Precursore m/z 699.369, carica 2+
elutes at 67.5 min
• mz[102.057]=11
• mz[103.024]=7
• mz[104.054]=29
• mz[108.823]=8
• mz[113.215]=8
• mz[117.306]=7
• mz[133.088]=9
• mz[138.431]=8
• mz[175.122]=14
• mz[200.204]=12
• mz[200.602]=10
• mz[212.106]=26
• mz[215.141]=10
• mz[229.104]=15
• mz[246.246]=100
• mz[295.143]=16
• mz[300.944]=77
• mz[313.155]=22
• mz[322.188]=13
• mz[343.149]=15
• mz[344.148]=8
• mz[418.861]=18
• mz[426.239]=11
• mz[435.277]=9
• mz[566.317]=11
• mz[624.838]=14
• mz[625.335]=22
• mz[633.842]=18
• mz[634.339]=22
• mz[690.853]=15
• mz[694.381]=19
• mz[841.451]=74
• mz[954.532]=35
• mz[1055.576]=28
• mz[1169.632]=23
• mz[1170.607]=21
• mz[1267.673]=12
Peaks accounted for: y6+ at 841.451 | y7+ at 954.532 | imm M at 104.054 | y8+ at 1055.576 | int PN at 212.106 | y9+ at 1169.632 | y10-NH3++ at 625.335 | int PNT at 313.155 | y10++ iso1 at 634.339 | y5+ at 694.381 | y10++ at 633.842 | int PNT-H2O at 295.143 | precursor-NH3++ at 690.853 | b2+ at 229.104 | b3+ at 343.149 | y10-H2O++ at 624.838 | y1+ at 175.122 | y2+ at 322.188 | y4+ at 566.317 | int PNTL at 426.239 | int TL at 215.141 | y3+ at 435.277
First choice: MPNTLFQMLFR (confidence 0.99)
Modified residues: none
Formula: C64H100N16O15S2
Monoisotopic mass: 1396.6995 Da
Backbone bonds with an ion: 10 of 10
Protein: Pyruvate carboxylase (RAK27_16805, A0AAW9K6R5)
Protein positions: 600-610
Protein's organism: Carnobacterium maltaromaticum

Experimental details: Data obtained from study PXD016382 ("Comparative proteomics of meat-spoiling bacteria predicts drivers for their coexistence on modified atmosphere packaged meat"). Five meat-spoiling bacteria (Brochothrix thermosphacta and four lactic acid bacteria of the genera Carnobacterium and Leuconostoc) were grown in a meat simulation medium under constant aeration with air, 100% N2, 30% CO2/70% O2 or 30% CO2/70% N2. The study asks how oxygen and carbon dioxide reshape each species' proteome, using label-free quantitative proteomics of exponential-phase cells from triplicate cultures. Recorded for this sample: material: bacterial cells; medium: meat simulation medium; time: exponential growth phase. Digestion protease: trypsin. The fragmentation method was HCD, and the measurements were made on Q Exactive HF-X.